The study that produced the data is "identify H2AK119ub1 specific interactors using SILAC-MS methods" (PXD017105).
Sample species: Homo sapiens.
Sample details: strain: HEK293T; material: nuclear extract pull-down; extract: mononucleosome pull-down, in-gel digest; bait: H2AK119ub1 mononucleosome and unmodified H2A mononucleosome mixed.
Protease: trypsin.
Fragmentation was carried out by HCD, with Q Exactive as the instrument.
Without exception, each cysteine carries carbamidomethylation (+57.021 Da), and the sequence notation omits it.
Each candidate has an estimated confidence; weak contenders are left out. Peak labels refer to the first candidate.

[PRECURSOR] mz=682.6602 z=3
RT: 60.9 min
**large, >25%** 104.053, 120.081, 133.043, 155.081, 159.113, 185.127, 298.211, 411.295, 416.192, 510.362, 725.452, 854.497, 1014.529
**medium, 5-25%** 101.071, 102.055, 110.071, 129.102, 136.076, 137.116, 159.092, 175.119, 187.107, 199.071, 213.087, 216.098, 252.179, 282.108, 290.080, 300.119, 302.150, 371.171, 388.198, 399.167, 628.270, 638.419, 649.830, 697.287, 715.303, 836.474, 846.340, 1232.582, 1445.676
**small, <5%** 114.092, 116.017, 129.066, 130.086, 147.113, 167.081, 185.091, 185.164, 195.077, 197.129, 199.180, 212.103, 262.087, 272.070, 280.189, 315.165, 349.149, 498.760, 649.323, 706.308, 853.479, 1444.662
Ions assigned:
185.127  y1
298.211  y2
411.295  y3
510.362  y4
638.419  y5
725.452  y6
854.497  y7
1014.529  y8
1444.662  y12
187.107  b2
498.760  y8-H2O^2
159.113  a2
155.081  PG internal
185.091  PD-CO internal
197.129  VP internal
212.103  NP internal
213.087  PD internal
216.098  SQ internal
262.087  CE-CO internal
272.070  CE-H2O internal
282.108  PDS-H2O internal
290.080  CE internal
300.119  PDS internal
302.150  PGF internal
315.165  SQV internal
416.192  PGFN internal
628.270  PGFNPD internal
101.071  immonium Q
102.055  immonium E
104.053  immonium M
120.081  immonium F
133.043  immonium C(cam)
Proposed peptides:
1) SVPGFNPDSMCESQVIIR(+10), probability 99%
Modified residues: a heavy SILAC label on R18; Chemical formula: C80[13C]6H138N20[15N]4O29S2; Calculated mass: 2044.9586 Da; Matched intensity: 75%; Cleavages seen: 10 of 17; From protein: DNA-directed RNA polymerase I subunit RPA1 (POLR1A, O95602); Organism: Homo sapiens; Residues whose order the peaks leave open: S1-V2, P3-N6, P7-M10